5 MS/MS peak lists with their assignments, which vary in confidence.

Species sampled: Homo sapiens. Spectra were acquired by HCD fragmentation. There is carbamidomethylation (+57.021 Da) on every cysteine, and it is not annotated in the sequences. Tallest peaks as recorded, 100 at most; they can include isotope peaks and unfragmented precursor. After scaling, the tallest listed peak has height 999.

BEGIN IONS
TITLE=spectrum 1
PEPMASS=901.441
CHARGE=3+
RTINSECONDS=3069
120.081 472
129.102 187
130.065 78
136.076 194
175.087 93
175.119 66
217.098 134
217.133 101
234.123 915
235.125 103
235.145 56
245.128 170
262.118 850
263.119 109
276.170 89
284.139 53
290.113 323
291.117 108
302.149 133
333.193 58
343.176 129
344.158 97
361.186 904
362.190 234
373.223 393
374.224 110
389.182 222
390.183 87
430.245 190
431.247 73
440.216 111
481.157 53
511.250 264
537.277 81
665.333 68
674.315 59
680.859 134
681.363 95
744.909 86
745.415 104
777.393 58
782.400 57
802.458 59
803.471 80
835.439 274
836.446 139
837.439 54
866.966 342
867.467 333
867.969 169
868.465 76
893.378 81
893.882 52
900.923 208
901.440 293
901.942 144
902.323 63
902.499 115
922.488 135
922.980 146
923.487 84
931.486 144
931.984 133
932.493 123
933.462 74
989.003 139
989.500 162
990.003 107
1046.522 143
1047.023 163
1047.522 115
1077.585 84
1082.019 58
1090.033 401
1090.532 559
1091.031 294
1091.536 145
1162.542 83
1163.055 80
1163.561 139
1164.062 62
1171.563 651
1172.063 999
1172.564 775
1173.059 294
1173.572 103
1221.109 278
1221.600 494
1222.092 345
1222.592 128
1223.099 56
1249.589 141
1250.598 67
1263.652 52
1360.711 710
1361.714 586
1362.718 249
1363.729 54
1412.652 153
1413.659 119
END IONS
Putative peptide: NFVYSDDEPFKPWKGLQ(+0.98)TNFRL
Confidence: 0.75
Next best: NFVYSDDEPFKPWKGLQTN(+0.98)FRL (prob. 0.15)
The site of the modification is ambiguous.
Labelled peaks (top candidate): 1077.585 [y9], 1263.652 [y10], 1360.711 [y11], 680.859 [y11++], 744.909 [y12++], 866.966 [y14++], 931.486 [y15++], 989.003 [y16++], 1046.522 [y17++], 1090.033 [y18++], 1171.563 [y19++], 1221.109 [y20++], 262.118 [b2], 361.186 [b3], 922.488 [y15-H2O++], 1162.542 [y19-H2O++], 343.176 [b3-H2O], 344.158 [b3-NH3], 234.123 [a2], 333.193 [a3], 901.440 [precursor+++], 120.081 [F immonium], 136.076 [Y immonium], 235.125 [a2 13C], 263.119 [b2 13C], 362.190 [b3 13C], 681.363 [y11++ 13C], 745.415 [y12++ 13C], 867.467 [y14++ 13C], 867.969 [y14++ 13C2], 868.465 [y14++ 13C3], 931.984 [y15++ 13C], 932.493 [y15++ 13C2], 989.500 [y16++ 13C], 990.003 [y16++ 13C2], 1047.023 [y17++ 13C], 1047.522 [y17++ 13C2], 1090.532 [y18++ 13C], 1091.031 [y18++ 13C2], 1091.536 [y18++ 13C3], 1172.063 [y19++ 13C], 1172.564 [y19++ 13C2], 1173.059 [y19++ 13C3], 1361.714 [y11 13C], 1362.718 [y11 13C2], 1363.729 [y11 13C3]

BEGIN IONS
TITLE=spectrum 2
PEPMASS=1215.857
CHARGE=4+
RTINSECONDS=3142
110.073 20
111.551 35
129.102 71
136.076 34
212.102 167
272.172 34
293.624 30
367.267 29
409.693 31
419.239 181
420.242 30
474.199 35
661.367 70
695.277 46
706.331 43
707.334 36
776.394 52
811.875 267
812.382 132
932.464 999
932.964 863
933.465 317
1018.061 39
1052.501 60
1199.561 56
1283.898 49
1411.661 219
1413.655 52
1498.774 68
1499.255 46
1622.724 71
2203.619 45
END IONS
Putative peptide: NPN(+0.98)YKGKWKPPMIDNPSYQGIWKPRKIPNPDFFEDLEPFR
Confidence: 0.20
Next best: NPNYKGKWKPPMIDN(+0.98)PSYQGIWKPRKIPNPDFFEDLEPFR (prob. 0.20); NPNYKGKWKPPMIDNPSYQ(+0.98)GIWKPRKIPNPDFFEDLEPFR (prob. 0.15); NPNYKGKWKPPMIDNPSYQGIWKPRKIPNPDFFEDLEPFR with an M+1 precursor (prob. 0.05)
Labelled peaks (top candidate): 419.239 [y3], 661.367 [y5], 776.394 [y6], 1052.501 [y8], 1199.561 [y9], 1411.661 [y11], 706.331 [y11++], 1622.724 [y13], 811.875 [y13++], 932.464 [y15++], 212.102 [b2], 1499.255 [b25++], 474.199 [int. MIDN], 136.076 [Y immonium], 420.242 [y3 13C], 812.382 [y13++ 13C], 932.964 [y15++ 13C], 933.465 [y15++ 13C2]

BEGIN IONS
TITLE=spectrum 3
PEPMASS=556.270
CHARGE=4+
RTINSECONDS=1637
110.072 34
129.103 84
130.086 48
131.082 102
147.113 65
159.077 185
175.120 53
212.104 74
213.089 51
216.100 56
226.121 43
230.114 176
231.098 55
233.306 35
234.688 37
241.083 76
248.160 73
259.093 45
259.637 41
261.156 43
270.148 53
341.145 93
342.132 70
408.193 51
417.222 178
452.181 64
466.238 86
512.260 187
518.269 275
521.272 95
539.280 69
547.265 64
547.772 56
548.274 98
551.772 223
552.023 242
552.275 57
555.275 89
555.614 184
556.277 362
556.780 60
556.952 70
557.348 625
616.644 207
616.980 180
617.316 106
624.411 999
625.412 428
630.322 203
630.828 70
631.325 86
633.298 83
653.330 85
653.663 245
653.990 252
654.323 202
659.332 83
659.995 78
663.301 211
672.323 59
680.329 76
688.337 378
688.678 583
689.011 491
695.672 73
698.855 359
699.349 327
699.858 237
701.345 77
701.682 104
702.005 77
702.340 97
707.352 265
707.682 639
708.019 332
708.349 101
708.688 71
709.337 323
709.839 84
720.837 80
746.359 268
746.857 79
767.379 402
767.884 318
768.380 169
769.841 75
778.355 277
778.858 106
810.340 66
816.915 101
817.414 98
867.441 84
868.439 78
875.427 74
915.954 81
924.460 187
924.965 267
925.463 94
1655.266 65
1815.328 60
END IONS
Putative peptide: TGSQ(+0.98)NTVHHIRDEIDTGANR
Confidence: 0.45
Next best: TGSQNTVHHIRDEIDTGANR with an M+1 precursor (prob. 0.30); TGSQN(+0.98)TVHHIRDEIDTGANR (prob. 0.25)
Labelled peaks (top candidate): 175.120 [y1], 417.222 [y4], 518.269 [y5], 259.637 [y5++], 633.298 [y6], 875.427 [y8], 630.322 [y11++], 698.855 [y12++], 466.238 [y12+++], 767.379 [y13++], 816.915 [y14++], 867.441 [y15++], 924.460 [y16++], 616.644 [y16+++], 688.678 [y18+++], 707.682 [y19+++], 159.077 [b2], 915.954 [y16-NH3++], 131.082 [a2], 551.772 [precursor-H2O++++], 212.104 [int. TGA-H2O], 216.100 [int. NT], 230.114 [int. TGA], 110.072 [H immonium], 552.023 [precursor-H2O++++ 13C], 552.275 [precursor-H2O++++ 13C2], 616.980 [y16+++ 13C], 617.316 [y16+++ 13C2], 630.828 [y11++ 13C], 631.325 [y11++ 13C2], 689.011 [y18+++ 13C], 708.019 [y19+++ 13C], 708.349 [y19+++ 13C2], 708.688 [y19+++ 13C3], 767.884 [y13++ 13C], 768.380 [y13++ 13C2], 817.414 [y14++ 13C], 924.965 [y16++ 13C], 925.463 [y16++ 13C2]

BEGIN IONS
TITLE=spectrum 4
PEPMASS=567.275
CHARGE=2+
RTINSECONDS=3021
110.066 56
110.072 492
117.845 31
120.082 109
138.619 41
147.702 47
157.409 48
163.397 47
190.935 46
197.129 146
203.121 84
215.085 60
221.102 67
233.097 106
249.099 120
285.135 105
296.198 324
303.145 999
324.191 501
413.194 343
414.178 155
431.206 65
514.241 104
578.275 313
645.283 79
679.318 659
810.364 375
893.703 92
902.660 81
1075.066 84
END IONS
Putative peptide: (-17.03)-QLVMTFQHF
Confidence: 0.99
Residues the ladder does not order: Q1-V3, H8-F9
Labelled peaks: 303.145 [y2], 431.206 [y3], 578.275 [y4], 679.318 [y5], 810.364 [y6], 324.191 [b3], 285.135 [y2-H2O], 413.194 [y3-H2O], 414.178 [y3-NH3], 197.129 [a2], 296.198 [a3], 215.085 [int. MT-H2O], 233.097 [int. MT], 514.241 [int. TFQH], 110.072 [H immonium], 120.082 [F immonium]

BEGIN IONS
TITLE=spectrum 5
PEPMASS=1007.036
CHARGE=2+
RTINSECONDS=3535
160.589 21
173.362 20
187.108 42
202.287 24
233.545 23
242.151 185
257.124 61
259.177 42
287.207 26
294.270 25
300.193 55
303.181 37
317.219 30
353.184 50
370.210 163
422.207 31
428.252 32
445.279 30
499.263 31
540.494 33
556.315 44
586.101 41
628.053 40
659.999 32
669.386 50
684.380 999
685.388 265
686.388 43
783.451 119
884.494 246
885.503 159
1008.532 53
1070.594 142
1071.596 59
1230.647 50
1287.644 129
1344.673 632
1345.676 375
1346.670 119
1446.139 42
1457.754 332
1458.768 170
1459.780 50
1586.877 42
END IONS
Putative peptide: SVLQQIGGCSVTVPANVQR
Confidence: 0.99
Residues the ladder does not order: S1-V2, S10-V11, T12-V13, P14-V17, Q18-R19
Labelled peaks: 303.181 [y2], 684.380 [y6], 884.494 [y8], 1070.594 [y10], 1230.647 [y11], 1287.644 [y12], 1344.673 [y13], 1457.754 [y14], 187.108 [b2], 300.193 [b3], 428.252 [b4], 556.315 [b5], 669.386 [b6], 783.451 [b8], 499.263 [y4-NH3], 242.151 [int. LQ], 257.124 [int. QQ], 370.210 [int. LQQ], 685.388 [y6 13C], 686.388 [y6 13C2], 885.503 [y8 13C], 1071.596 [y10 13C], 1345.676 [y13 13C], 1346.670 [y13 13C2], 1458.768 [y14 13C], 1459.780 [y14 13C2]